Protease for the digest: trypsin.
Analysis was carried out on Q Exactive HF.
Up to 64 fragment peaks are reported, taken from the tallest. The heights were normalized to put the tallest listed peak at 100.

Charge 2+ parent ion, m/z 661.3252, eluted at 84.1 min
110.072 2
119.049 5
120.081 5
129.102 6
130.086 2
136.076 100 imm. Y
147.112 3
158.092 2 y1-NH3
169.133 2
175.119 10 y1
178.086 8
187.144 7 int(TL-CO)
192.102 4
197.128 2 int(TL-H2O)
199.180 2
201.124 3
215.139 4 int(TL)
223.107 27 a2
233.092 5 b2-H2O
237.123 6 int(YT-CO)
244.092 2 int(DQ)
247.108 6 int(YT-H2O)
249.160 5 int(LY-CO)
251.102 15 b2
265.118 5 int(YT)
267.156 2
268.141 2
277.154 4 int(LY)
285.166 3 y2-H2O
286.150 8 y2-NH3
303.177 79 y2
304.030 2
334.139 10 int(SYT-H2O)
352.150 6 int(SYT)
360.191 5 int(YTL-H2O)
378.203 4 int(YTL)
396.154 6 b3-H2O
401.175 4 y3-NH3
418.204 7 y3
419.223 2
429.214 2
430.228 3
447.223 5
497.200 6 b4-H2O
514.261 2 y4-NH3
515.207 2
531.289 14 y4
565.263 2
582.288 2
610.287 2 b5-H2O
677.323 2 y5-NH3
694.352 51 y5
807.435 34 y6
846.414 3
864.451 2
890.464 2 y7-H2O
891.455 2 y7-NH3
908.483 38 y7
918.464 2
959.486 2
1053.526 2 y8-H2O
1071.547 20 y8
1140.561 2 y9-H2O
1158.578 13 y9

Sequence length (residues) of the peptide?
Its length is 10 residues.

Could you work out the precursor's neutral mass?
Take the m/z, subtract 1.00728, multiply what remains by 2, and you get 1320.636 Da.

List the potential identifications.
{"YSYTLYIDQR": "99%"}